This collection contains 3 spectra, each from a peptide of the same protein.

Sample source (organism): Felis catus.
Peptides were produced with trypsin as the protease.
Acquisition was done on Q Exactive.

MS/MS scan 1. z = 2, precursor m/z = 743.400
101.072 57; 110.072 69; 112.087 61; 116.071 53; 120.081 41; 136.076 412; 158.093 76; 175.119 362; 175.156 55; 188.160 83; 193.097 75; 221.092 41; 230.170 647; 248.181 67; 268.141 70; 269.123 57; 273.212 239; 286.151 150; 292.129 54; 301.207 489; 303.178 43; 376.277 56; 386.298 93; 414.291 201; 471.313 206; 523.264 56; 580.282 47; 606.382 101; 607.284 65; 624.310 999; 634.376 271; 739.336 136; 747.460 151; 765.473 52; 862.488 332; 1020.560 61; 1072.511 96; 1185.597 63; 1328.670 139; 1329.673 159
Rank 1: (+229.16)-AIGYLN(+0.98)TGYQR
ID confidence: 99%
Peak identities:
  101.072 Imm-Q
  112.087 Imm-R-NH3
  136.076 Imm-Y
  158.093 y1-NH3
  175.119 y1
  193.097 int(GY-CO)
  221.092 int(GY)
  230.170 whole tag
  273.212 a1
  286.151 y2-NH3
  292.129 int(YQ)
  301.207 b1
  303.178 y2
  386.298 a2
  414.291 b2
  471.313 b3
  523.264 y4
  606.382 a4
  607.284 y5-NH3
  624.310 y5
  634.376 b4
  739.336 y6
  747.460 b5
  862.488 b6
  1020.560 b8
  1072.511 y9
  1185.597 y10

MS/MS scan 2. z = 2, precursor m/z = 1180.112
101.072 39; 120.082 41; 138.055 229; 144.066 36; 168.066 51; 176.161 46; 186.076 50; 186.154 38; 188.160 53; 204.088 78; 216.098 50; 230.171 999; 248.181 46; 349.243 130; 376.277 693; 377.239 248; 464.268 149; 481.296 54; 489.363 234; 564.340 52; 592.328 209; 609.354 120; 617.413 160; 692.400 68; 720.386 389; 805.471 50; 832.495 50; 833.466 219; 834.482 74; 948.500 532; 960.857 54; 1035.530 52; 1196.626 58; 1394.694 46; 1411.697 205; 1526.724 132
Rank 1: (+229.16)-FSQQLN(+0.98)SQGC(+57.02)FSQQIK(+229.16)
ID confidence: 99%
Peak identities:
  101.072 Imm-Q
  120.082 Imm-F
  216.098 int(SQ)
  230.171 whole tag
  349.243 a1
  376.277 y1
  377.239 b1
  464.268 b2
  489.363 y2
  564.340 a3
  592.328 b3
  617.413 y3
  720.386 b4
  805.471 a5
  832.495 y5
  833.466 b5
  948.500 b6
  1035.530 b7
  1196.626 y8
  1394.694 y10-NH3
  1411.697 y10
  1526.724 y11

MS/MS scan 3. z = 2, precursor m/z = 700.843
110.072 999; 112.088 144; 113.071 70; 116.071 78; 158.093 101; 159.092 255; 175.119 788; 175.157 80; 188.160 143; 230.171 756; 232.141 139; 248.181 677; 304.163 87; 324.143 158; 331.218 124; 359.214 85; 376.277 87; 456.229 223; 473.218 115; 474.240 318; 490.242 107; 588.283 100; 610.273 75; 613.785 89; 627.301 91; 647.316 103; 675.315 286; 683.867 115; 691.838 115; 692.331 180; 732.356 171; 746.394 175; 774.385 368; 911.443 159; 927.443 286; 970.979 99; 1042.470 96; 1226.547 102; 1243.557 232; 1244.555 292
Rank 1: (+229.16)-EDNSVHWER
ID confidence: 99%
Peak identities:
  110.072 Imm-H
  112.088 Imm-R-NH3
  158.093 y1-NH3
  159.092 Imm-W
  175.119 y1
  230.171 whole tag
  304.163 y2
  324.143 int(HW)
  331.218 a1
  359.214 b1
  456.229 b6²⁺
  473.218 y3-NH3
  474.240 b2
  490.242 y3
  588.283 b3
  610.273 y4-NH3
  613.785 b8²⁺
  627.301 y4
  647.316 a4
  675.315 b4
  691.838 prec-H2O²⁺
  692.331 prec-NH3²⁺
  746.394 a5
  774.385 b5
  911.443 b6
  927.443 y7
  1042.470 y8

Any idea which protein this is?
Alpha-2-macroglobulin (A2M, A0ABI7YCN6).

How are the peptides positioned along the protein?
FSQQLNSQGCFSQQIK (279-294), AIGYLNTGYQR (994-1004), EDNSVHWER (1167-1175).

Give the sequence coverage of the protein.
2% of the sequence (36 out of 1464 residues).